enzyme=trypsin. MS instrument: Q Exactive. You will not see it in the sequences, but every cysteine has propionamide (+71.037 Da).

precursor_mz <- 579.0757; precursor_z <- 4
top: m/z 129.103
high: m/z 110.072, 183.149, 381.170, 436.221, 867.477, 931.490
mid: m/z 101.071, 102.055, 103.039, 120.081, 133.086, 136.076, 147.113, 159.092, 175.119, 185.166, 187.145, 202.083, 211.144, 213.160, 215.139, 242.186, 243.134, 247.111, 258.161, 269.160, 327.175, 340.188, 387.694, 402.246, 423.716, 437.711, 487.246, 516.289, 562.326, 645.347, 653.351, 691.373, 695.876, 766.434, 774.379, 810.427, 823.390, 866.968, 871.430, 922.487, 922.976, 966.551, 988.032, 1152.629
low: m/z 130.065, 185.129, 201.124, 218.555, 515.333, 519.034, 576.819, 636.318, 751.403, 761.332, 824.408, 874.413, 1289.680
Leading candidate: LKPLELTQTHWVTLHNINR
P(correct): 99%
Lower-ranked matches: n/a
Modifications: none | Formula: C105H169N31O28 | Theoretical neutral mass: 2312.2753 Da | Explained intensity: 39% | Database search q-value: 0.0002
Fragment ions: 101.07 = imm. Q; 102.06 = imm. E; 110.07 = imm. H; 159.09 = imm. W; 175.12 = y1; 242.19 = b2; 327.18 = y5^2+; 340.19 = int(PLE); 402.25 = y3; 516.29 = y4; 576.82 = y9^2+; 636.32 = y5-NH3; 645.35 = y10^2+; 653.35 = y5; 691.37 = y17^3+; 695.88 = y11^2+; 766.43 = y6; 810.43 = y13^2+; 866.97 = y14^2+; 867.48 = y7; 922.49 = y15-H2O^2+; 922.98 = y15-NH3^2+; 931.49 = y15^2+; 966.55 = y8; 988.03 = y16^2+; 1152.63 = y9; 1289.68 = y10